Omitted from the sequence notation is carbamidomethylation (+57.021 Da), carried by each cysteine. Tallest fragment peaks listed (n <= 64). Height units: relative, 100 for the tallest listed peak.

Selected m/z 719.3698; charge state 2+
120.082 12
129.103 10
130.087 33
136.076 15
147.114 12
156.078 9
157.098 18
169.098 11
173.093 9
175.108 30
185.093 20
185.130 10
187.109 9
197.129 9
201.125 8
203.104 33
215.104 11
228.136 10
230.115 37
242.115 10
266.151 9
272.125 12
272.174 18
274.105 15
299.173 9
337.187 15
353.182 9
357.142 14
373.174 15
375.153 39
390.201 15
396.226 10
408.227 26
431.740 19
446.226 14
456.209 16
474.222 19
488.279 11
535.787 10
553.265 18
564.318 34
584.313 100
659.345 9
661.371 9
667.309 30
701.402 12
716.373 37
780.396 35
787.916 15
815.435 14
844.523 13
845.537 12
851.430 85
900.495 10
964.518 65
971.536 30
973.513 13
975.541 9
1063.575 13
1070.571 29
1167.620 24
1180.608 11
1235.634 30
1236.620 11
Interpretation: TTGDVIAINYNEK
How sure: high, 99%
Molecular formula: C62H100N16O23
Calculated mass: 1436.7147 Da
Intensity explained: 51%
Organism: Homo sapiens
Neutral mass: 1436.725 Da
Order not fixed by the main ion series: G3-D4, N11-E12
Fragment assignments: 129.10 y1-H2O, 130.09 y1-NH3, 136.08 immonium Y, 147.11 y1, 175.11 a2, 185.09 b2-H2O, 185.13 internal IA, 187.11 internal DV-CO, 203.10 b2, 215.10 internal DV, 228.14 internal IN, 242.12 b3-H2O, 272.13 internal GDV, 274.11 internal TGD, 299.17 internal AIN, 357.14 b4-H2O, 373.17 y3-NH3, 375.15 b4, 390.20 y3, 446.23 a5, 456.21 b5-H2O, 474.22 b5, 553.27 y4, 667.31 y5, 780.40 y6, 851.43 y7, 964.52 y8, 1063.58 y9, 1235.63 y11

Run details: Sample source (organism): Homo sapiens. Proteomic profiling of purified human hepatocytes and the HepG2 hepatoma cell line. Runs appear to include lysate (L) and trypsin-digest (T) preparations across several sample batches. Sample conditions: method: Q Exactive, LC-MS/MS. Precursors were fragmented using HCD.